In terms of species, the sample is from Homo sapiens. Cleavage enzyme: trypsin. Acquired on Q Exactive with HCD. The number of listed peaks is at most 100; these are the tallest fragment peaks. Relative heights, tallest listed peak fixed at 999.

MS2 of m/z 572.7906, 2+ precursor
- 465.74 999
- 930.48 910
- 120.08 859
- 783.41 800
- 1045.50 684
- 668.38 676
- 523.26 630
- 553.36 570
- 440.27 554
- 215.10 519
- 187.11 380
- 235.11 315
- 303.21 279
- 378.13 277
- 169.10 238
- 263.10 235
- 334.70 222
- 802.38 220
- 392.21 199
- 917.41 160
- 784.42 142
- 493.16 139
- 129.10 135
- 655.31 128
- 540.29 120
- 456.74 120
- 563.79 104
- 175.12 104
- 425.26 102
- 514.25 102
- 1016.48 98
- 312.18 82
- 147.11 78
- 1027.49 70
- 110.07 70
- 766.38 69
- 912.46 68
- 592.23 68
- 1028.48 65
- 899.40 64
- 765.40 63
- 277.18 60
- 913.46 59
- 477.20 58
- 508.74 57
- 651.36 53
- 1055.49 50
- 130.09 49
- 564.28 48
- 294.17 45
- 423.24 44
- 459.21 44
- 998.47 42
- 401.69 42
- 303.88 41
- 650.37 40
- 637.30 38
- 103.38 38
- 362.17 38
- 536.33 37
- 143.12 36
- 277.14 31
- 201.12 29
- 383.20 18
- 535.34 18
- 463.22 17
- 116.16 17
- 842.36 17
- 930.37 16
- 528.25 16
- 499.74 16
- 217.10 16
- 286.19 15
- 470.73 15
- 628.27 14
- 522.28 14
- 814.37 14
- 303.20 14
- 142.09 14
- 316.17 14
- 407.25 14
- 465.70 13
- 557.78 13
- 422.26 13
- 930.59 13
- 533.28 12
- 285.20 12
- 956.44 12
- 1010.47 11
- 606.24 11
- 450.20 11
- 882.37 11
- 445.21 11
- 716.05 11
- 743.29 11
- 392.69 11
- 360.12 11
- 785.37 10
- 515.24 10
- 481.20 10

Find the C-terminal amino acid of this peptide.
The residue is lysine (K).

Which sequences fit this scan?
VDFDDIHRK (firm)

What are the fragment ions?
147.11 is y1, 303.21 is y2, 440.27 is y3, 553.36 is y4, 277.18 is y4(2+), 668.38 is y5, 334.70 is y5(2+), 783.41 is y6, 392.21 is y6(2+), 930.48 is y7, 465.74 is y7(2+), 1045.50 is y8, 523.26 is y8(2+), 215.10 is b2, 362.17 is b3, 477.20 is b4, 592.23 is b5, 842.36 is b7, 998.47 is b8, 499.74 is b8(2+), 129.10 is y1-18, 130.09 is y1-17, 285.20 is y2-18, 286.19 is y2-17, 422.26 is y3-18, 423.24 is y3-17, 535.34 is y4-18, 536.33 is y4-17, 650.37 is y5-18, 651.36 is y5-17, 765.40 is y6-18, 766.38 is y6-17, 383.20 is y6-18(2+), 912.46 is y7-18, 913.46 is y7-17, 456.74 is y7-18(2+), 1027.49 is y8-18, 1028.48 is y8-17, 514.25 is y8-18(2+), 187.11 is a2, 814.37 is a7, 563.79 is parent-18(2+), 564.28 is parent-17(2+), 235.11 is internal-DF-28, 263.10 is internal-DF, 294.17 is internal-HR, 378.13 is internal-DFD, 407.25 is internal-IHR, 481.20 is internal-DDIH, 493.16 is internal-DFDD, 522.28 is internal-DIHR, 110.07 is immonium H, 120.08 is immonium F

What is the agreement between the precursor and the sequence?
Theory gives m/z 572.7909; the error is then -0.5 ppm.

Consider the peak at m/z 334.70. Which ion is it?
m/z 334.70 is due to y5(2+), that is, the last 5 residues (DIHRK), charge 2+.